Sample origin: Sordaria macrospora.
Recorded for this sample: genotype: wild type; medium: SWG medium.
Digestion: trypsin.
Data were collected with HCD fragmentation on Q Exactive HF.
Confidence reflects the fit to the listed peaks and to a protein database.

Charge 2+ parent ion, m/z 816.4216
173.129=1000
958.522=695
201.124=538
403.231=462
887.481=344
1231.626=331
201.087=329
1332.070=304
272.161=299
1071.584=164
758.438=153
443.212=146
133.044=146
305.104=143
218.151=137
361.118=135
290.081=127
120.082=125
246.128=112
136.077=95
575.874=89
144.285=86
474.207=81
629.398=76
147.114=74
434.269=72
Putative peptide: SIAEC[Carbamidomethyl]LAEELINAAK
Conf.: very high, 99%
Runners-up: none found
Elemental formula: C69H118N18O25S
Explained intensity: 82%
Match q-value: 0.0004
Taxon: Sordaria macrospora
Order taken from the database: S1-I2, N12-A13
Labelled peaks: 147.11 (y1), 218.15 (y2), 403.23 (y4), 629.40 (y6), 758.44 (y7), 887.48 (y8), 958.52 (y9), 1071.58 (y10), 1231.63 (y11), 201.12 (b2), 272.16 (b3), 173.13 (a2), 201.09 (int(AE)), 290.08 (int(EC[Carbamidomethyl])), 361.12 (int(AEC[Carbamidomethyl])), 443.21 (int(LAEE)), 133.04 (imm C(cam))